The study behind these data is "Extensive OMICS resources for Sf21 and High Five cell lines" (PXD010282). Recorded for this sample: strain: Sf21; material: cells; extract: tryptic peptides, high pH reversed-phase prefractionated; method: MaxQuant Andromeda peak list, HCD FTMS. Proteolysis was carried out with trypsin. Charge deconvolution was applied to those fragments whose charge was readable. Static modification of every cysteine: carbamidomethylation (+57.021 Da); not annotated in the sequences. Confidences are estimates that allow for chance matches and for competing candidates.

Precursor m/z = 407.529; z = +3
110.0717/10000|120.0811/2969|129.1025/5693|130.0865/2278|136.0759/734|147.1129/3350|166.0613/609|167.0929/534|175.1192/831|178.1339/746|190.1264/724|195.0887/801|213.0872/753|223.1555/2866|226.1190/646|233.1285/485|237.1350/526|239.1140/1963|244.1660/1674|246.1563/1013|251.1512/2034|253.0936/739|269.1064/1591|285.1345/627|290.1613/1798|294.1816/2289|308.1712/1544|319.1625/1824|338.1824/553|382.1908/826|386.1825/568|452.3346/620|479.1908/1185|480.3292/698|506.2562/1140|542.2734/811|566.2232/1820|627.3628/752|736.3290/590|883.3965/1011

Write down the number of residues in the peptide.
Peptide length = 11 residues.

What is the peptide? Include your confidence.
VTHFGISCGDK
Certainty: confident

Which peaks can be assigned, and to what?
y_1 +K	147.1129
y_3 +GD	319.1625
y_4 +C	479.1908
y_5 +S	566.2232
y_7 +GI	736.3290
y_8 +F	883.3965
b_3 +VTH	338.1824
b_5 +FG	542.2734
y_1-H2O	129.1025
y_1-NH3	130.0865
internal TH	239.1140
internal HF	285.1345
internal THF	386.1825
imm. H	110.0717
imm. F	120.0811

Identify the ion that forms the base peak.
The identity of the m/z 110.0717 peak is imm. H: the immonium ion of histidine.